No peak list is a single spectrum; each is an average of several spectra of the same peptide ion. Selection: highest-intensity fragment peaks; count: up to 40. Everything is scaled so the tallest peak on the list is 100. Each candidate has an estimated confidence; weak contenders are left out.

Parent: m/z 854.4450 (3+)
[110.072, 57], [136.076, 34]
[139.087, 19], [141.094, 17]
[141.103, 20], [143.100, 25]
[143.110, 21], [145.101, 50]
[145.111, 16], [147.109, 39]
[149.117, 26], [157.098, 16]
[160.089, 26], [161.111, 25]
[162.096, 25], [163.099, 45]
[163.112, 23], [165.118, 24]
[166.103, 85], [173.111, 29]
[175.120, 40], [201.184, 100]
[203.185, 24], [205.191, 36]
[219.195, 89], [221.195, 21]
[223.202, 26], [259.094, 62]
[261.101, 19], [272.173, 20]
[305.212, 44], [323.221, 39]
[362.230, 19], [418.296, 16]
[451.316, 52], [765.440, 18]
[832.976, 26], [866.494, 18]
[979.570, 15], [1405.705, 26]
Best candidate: [iTRAQ8plex]-GGFGGFGGGAGGGDGGILTANEK[iTRAQ8plex]
Match confidence: 0.60
Annotated peaks: 451.316 y1, 765.440 y4, 866.494 y5, 979.570 y6, 362.230 b1, 305.212 intact tag

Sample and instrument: Source organism: Escherichia coli. The peptide ions were fragmented by HCD.